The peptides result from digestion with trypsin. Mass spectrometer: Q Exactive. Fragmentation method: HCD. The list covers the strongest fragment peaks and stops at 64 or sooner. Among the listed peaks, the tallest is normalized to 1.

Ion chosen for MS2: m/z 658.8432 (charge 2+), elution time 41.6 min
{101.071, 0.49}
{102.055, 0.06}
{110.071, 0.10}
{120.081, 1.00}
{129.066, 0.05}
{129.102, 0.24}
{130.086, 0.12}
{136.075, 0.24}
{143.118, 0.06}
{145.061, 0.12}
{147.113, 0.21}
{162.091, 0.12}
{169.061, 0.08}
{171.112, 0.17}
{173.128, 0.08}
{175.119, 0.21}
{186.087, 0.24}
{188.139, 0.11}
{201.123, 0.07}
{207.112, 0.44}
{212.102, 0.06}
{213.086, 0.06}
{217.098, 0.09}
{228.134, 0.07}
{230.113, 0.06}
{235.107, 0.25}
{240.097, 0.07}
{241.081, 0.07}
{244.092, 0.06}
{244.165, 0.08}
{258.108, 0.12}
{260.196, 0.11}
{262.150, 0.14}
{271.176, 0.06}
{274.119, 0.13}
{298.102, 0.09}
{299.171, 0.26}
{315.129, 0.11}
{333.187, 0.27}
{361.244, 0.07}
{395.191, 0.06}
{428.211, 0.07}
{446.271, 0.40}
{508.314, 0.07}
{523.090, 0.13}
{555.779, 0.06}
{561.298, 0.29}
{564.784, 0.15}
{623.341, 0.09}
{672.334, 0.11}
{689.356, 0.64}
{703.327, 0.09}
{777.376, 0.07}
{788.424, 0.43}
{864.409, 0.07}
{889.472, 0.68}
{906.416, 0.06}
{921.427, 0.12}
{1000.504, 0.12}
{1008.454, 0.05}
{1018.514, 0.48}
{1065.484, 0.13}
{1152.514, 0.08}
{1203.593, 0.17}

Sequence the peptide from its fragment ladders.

For the precursor at m/z 658.8432 in charge state 2+, the neutral mass is 1315.672 Da.

y ions read from the C-terminal end; the starting point is water plus a proton (19.018):
y1 175.119: +156.101 = R
y2 262.150: +87.031 = S
y3 333.187: +71.037 = A
y4 446.271: +113.084 = L/I
y5 561.298: +115.027 = D
y6 689.356: +128.058 = Q
y7 788.424: +99.068 = V
y8 889.472: +101.048 = T
y9 1018.514: +129.042 = E
y11 1203.593: +185.079 = possibly A + N, or G + Q
Mass difference, last y ion to MH+: 113.09 = L/I

For the b series, read from the N-terminus and start from a proton (1.007):
b2 171.112: +170.105 = possibly A + V, or G + L/I
b3 299.171: +128.059 = Q
b4 428.211: +129.040 = E

From b 171.112, y 1203.593 and the neutral mass: 57.02 = G

The assignment is LGQETVQDIASR, and calculation gives its mass as 1315.673 Da. These steps cannot tell L from I.

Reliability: almost certain
Peak annotations: 175.119 [y1+], 262.150 [y2+], 333.187 [y3+], 446.271 [y4+], 561.298 [y5+], 689.356 [y6+], 788.424 [y7+], 889.472 [y8+], 1018.514 [y9+], 1203.593 [y11+], 171.112 [b2+], 299.171 [b3+], 428.211 [b4+], 672.334 [y6-NH3+], 1000.504 [y9-H2O+], 564.784 [y10-H2O++], 143.118 [a2+], 271.176 [a3+], 173.128 [internal TV-CO], 186.087 [internal GQ], 201.123 [internal TV], 228.134 [internal VQ], 230.113 [internal QE-CO], 240.097 [internal QE-H2O], 244.092 [internal QD], 258.108 [internal QE], 315.129 [internal GQE], 101.071 [Imm-Q], 102.055 [Imm-E]